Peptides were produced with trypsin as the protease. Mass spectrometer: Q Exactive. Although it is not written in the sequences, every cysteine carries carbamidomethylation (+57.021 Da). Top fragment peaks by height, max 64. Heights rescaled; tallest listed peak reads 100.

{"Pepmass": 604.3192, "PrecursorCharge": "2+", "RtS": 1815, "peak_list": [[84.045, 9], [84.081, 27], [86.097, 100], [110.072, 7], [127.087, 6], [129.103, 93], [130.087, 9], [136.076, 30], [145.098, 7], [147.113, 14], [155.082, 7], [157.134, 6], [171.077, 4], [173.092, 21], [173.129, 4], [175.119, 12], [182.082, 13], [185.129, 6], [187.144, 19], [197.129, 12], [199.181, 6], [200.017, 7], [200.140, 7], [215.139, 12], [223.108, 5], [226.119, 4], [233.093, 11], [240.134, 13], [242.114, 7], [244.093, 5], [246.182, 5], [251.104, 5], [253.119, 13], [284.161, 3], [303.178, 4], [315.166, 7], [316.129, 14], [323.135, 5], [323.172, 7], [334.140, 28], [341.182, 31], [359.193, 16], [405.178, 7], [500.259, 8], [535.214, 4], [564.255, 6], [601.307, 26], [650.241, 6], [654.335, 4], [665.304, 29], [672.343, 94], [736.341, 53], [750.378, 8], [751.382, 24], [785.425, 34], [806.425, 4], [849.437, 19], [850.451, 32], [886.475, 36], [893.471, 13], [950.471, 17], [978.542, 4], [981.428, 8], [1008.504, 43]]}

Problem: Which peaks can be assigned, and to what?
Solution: {"immonium E-H2O": 84.045, "immonium K-NH3": 84.081, "immonium L/I": 86.097, "y1-H2O": 129.103, "y1-NH3": 130.087, "y1": 147.113, "b2": 200.140, "y2": 246.182, "b3": 315.166, "y8": 893.471, "y9": 1008.504}

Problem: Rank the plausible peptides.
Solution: AKDSGFNEIVK (near certain)
Further peaks fit a co-eluting peptide: GSITIATNM[Oxidation]AGR, 2+, precursor 604.31. Ions: y1 175.119, y3 303.178, b4 359.193, y5 564.255, y6 665.304, y7 736.341, y9 950.471